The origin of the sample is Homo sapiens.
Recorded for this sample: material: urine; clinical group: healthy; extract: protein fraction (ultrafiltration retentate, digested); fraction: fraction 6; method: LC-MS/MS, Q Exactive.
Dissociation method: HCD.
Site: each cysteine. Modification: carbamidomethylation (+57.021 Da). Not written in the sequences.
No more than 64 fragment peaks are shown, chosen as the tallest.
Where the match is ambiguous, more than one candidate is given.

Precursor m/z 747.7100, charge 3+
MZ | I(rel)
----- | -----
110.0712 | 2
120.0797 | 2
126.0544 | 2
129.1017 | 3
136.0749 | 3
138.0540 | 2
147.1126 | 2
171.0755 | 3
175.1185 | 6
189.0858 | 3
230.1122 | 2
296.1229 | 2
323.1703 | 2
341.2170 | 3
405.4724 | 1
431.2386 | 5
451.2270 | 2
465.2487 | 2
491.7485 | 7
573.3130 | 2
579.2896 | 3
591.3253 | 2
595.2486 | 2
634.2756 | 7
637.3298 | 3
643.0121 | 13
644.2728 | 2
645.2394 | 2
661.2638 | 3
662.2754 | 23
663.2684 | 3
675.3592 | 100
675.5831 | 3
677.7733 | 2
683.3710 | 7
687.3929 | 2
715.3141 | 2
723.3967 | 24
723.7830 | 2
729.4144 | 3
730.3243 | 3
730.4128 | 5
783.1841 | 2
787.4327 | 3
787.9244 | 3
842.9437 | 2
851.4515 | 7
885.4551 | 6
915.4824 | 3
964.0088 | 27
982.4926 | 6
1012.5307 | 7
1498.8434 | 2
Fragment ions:
175.1185 y1 +R
431.2386 y4 +AGQ
982.4926 y9
491.7485 y9²⁺
723.3967 y13²⁺
787.4327 y14²⁺ +Q
851.4515 y15²⁺ +Q
915.4824 y16²⁺ +Q
964.0088 y17²⁺ +P
643.0121 y17³⁺
1012.5307 y18²⁺ +P
675.3592 y18³⁺
842.9437 y15-NH3²⁺
296.1229 b3-H2O
189.0858 a2
323.1703 int PPQ
451.2270 int PPQQ
579.2896 int PPQQQ
ID: ESPPQQQPPRLPPEVEAGQR with an M+1 precursor, 90%
Molecular formula: C96H154N30O32 | Calculated monoisotopic mass: 2239.1345 Da | Intensity explained: 66% | Bond coverage: 9 of 19 | Protein: Furin (FURIN, P09958) | Taxon: Homo sapiens | Observed mass: 2240.108 Da (M+1 peak) | Order not fixed by the main ion series: E1-S2, P8-L11, P12-E16, A17-Q19